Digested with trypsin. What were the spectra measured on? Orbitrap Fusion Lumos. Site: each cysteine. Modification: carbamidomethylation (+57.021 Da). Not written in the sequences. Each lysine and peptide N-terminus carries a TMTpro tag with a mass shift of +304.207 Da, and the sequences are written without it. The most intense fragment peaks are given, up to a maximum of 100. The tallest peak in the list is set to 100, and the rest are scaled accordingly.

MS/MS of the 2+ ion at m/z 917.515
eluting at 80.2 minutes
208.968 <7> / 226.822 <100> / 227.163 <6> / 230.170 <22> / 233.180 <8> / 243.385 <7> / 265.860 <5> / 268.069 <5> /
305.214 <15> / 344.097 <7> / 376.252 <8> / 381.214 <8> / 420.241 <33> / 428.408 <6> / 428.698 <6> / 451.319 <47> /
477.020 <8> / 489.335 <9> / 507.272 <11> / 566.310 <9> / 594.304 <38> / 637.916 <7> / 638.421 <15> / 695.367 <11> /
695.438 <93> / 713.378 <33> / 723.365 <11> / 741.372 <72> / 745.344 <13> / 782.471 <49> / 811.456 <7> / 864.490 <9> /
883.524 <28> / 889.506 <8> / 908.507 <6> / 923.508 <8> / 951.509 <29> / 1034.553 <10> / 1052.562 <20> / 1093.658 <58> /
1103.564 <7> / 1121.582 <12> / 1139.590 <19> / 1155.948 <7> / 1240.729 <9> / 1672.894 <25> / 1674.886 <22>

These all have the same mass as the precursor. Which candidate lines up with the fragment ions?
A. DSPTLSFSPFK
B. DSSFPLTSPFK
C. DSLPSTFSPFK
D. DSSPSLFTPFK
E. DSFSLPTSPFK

Choose B, DSSFPLTSPFK. b and y ions that find a matching peak: 7 for A, 13 for B, 7 for C, 7 for D and 11 for E.

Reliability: 99%
Peak annotations:
mz,ion
695.438,y3
741.372,b4
1093.658,y7
782.471,y4
451.319,y1
594.304,b3
420.241,b1
713.378,a4
951.509,b6
883.524,y5
1052.562,b7
1139.590,b8
305.214,cleaved tag
1121.582,b8-18
723.365,b4-18
507.272,b2
1034.553,b7-18
1240.729,y8
566.310,a3
923.508,a6
908.507,p-18^2+